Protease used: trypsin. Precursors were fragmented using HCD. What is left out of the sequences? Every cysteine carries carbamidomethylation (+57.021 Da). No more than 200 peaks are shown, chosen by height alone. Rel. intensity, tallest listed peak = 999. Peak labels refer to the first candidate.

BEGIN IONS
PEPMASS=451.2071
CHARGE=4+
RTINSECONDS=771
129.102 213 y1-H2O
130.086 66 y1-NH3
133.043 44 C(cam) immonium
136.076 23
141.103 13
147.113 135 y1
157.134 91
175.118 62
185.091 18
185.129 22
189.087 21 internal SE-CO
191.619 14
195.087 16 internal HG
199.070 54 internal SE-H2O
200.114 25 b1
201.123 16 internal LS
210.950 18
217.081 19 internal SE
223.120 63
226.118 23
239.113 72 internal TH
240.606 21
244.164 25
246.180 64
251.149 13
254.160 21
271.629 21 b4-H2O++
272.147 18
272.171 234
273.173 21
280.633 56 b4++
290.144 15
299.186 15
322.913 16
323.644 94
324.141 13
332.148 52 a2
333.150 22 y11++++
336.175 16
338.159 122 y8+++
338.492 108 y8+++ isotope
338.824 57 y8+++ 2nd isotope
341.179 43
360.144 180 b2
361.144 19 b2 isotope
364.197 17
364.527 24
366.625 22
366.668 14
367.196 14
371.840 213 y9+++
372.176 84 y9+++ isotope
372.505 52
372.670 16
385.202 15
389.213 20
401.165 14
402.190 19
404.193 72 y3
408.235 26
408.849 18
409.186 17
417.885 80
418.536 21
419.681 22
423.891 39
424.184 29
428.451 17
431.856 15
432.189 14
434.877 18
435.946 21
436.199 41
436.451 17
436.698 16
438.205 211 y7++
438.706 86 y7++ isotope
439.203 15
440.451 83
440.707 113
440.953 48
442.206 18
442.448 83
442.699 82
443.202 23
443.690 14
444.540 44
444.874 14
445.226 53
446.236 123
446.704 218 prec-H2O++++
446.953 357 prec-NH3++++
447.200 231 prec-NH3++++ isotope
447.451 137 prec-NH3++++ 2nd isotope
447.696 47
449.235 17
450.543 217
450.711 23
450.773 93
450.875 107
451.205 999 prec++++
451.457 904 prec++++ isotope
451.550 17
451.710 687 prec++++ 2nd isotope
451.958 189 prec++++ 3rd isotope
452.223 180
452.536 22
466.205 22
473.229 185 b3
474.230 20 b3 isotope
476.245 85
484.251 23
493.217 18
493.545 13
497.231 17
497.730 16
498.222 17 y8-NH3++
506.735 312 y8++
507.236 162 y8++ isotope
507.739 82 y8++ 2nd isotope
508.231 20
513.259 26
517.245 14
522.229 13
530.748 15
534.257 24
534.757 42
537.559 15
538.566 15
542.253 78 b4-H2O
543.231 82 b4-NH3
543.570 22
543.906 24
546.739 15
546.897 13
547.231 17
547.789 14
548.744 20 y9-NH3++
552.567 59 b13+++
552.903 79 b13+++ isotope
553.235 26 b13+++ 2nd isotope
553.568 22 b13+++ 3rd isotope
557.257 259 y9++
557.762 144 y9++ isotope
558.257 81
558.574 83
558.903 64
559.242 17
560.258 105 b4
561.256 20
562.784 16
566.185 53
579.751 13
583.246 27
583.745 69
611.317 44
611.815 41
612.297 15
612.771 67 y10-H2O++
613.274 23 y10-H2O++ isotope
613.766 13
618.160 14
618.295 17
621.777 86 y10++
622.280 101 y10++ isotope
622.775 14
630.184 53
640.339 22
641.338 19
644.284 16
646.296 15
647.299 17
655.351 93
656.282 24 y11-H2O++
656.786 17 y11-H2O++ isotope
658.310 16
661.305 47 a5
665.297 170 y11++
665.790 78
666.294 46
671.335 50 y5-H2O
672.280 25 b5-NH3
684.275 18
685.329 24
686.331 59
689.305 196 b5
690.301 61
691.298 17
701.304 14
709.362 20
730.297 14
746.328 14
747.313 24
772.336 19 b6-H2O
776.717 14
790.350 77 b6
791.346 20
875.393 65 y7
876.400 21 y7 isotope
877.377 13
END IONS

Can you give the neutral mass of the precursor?
1800.799 Da, the result of (m/z minus 1.00728) times 4.

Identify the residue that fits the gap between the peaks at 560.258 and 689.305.
A gap of 129.047 fits glutamate (E), residue mass 129.043.

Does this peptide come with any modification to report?
Yes. Present: carbamylation on the N-terminus.

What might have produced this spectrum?
(carb)-RCLSETHGEREPCK (0.99)